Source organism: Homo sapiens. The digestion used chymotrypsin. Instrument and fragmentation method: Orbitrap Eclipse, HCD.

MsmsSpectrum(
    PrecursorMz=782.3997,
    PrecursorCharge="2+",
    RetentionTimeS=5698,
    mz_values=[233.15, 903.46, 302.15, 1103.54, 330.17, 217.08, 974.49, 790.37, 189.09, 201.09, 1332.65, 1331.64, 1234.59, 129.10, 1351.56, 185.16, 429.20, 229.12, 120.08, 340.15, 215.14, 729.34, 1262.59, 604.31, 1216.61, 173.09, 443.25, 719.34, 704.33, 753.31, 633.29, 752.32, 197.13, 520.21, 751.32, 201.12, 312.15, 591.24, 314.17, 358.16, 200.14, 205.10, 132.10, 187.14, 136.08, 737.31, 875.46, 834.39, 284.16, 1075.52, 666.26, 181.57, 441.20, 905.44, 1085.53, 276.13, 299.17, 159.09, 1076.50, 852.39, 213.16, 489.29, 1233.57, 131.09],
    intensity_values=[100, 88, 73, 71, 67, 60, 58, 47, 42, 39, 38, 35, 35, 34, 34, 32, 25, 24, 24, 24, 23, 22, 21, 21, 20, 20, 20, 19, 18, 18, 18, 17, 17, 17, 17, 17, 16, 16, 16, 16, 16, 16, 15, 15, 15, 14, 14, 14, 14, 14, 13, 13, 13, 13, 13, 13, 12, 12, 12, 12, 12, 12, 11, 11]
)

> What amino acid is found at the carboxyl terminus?
L/I, that is, leucine or isoleucine.

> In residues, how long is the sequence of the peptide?
The peptide is 15 residues long.

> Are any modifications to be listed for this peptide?
The answer is no.

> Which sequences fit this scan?
AKAAFDDAIAELDTL [near certain]

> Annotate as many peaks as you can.
- 120.08: immonium F
- 132.10: y1
- 173.09: internal-AE-CO
- 189.09: internal-DT-CO
- 200.14: b2
- 201.09: internal-AE
- 201.12: internal-LD-CO
- 215.14: y2-H2O
- 217.08: internal-DT
- 229.12: internal-LD
- 233.15: y2
- 314.17: internal-IAE
- 330.17: y3-H2O
- 340.15: internal-ELD-H2O
- 358.16: internal-ELD
- 429.20: internal-AELD
- 443.25: y4-H2O
- 489.29: b5
- 604.31: b6
- 719.34: b7
- 790.37: b8
- 875.46: a9
- 903.46: b9
- 974.49: b10
- 1075.52: y10
- 1085.53: b11-H2O
- 1103.54: b11
- 1216.61: b12
- 1331.64: b13
- 1332.65: b13+i

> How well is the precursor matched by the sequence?
The m/z should be 782.3987 in theory, so the error is +1.3 ppm.

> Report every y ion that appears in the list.
y1, y2 and y10.

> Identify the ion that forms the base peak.
mz=233.15; ion=y2; description=the last 2 residues (TL), charge 1+

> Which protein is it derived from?
14-3-3 protein epsilon (YWHAE, P62258), residues 195 to 209.